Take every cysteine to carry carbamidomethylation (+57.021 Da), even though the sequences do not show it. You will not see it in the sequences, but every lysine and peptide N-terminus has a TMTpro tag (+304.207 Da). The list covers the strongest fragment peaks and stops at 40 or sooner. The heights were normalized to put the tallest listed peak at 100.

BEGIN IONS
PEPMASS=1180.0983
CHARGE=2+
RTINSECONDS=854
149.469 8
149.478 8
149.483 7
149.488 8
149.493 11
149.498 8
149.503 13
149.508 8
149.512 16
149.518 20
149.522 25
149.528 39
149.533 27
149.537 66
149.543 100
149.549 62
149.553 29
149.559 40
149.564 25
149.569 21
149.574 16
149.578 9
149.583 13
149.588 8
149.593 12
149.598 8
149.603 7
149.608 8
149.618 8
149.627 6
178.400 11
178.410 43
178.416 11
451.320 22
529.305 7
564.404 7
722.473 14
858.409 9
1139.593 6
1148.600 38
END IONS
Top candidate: SHMM[Oxidation]DVQGSTQDSAIK
Reliability: leaning, 65%
Other possibilities: SHM[Oxidation]MDVQGSTQDSAIK [doubtful, 25%]
The peaks do not settle the modification site.
Protein match: Protein disulfide-isomerase A4 (PDIA4, P13667); Organism: Homo sapiens; Observed mass: 2358.182 Da
Peak identities, assuming the first: 451.320 y1 +K; 564.404 y2 +I; 722.473 y4 +SA; 529.305 b2 +SH; 858.409 b5-CH4SO

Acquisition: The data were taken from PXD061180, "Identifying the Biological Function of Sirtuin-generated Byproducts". Source species: Homo sapiens. Sample details: strain: HCT116; material: cell lysate; extract: soluble fraction after 48-58 °C heat gradient; multiplexed treatments: water control, O-acetyl-ADP-ribose, ADP-ribose, nicotinamide, NAD, AMP (1 mM each). The peptides come from proteins digested with trypsin. The spectra come from Orbitrap Fusion Lumos, and fragmentation was by HCD.